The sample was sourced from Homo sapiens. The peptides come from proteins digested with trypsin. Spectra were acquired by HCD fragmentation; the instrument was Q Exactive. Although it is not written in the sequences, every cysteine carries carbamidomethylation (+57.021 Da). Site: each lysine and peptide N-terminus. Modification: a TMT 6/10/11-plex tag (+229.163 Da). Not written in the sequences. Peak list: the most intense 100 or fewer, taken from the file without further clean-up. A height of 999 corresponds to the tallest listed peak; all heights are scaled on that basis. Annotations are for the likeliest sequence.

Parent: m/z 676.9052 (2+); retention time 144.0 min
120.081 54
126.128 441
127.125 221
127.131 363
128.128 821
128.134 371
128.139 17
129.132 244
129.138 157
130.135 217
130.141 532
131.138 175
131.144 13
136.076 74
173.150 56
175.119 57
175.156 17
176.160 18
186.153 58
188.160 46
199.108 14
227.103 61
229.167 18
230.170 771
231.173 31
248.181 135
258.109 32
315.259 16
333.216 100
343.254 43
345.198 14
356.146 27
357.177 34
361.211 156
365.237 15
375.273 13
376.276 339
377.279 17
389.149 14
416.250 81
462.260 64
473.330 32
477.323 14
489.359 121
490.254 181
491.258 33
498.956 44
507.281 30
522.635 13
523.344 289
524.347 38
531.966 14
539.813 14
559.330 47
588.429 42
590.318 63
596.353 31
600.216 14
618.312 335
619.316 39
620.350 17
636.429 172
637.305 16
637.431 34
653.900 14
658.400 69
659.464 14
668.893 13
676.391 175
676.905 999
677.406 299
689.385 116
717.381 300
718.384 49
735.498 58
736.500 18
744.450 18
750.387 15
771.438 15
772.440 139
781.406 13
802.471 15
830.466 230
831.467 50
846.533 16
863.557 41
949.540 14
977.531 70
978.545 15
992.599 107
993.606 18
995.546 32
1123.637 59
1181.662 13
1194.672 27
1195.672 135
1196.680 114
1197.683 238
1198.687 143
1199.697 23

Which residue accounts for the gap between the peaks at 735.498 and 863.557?
The residue matching the gap of 128.059 is glutamine (Q), residue mass 128.059.

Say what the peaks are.
y1 376.276, y2 523.344, y3 636.429, y4 735.498, y5 863.557, y6 992.599, b1 361.211, b2 490.254, b3 618.312, b4 717.381, b5 830.466, b6 977.531, y5-NH3 846.533, a1 333.216, a2 462.260, a3 590.318, a4 689.385, a5 802.471, a6 949.540, precursor++ 676.905, int(EQ) 258.109, int(EQV) 357.177, imm. F 120.081, whole tag 230.170, reporter ion 126.128, reporter ion 127.125, reporter ion 127.131, reporter ion 128.128, reporter ion 128.134, reporter ion 128.139, reporter ion 129.132, reporter ion 129.138, reporter ion 130.135, reporter ion 130.141, reporter ion 131.138, reporter ion 131.144, whole tag isotope 231.173, y1 isotope 377.279, b2 isotope 491.258, y2 isotope 524.347, b3 isotope 619.316, y3 isotope 637.431, precursor++ isotope 677.406, b4 isotope 718.384, y4 isotope 736.500, b5 isotope 831.467, y6 isotope 993.606

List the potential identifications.
MEQVIFK 0.99

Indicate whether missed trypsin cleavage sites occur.
Missed cleavages: none.

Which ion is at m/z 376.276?
Assignment for m/z 376.276: y1, i.e. the last residue (K), charge 1+.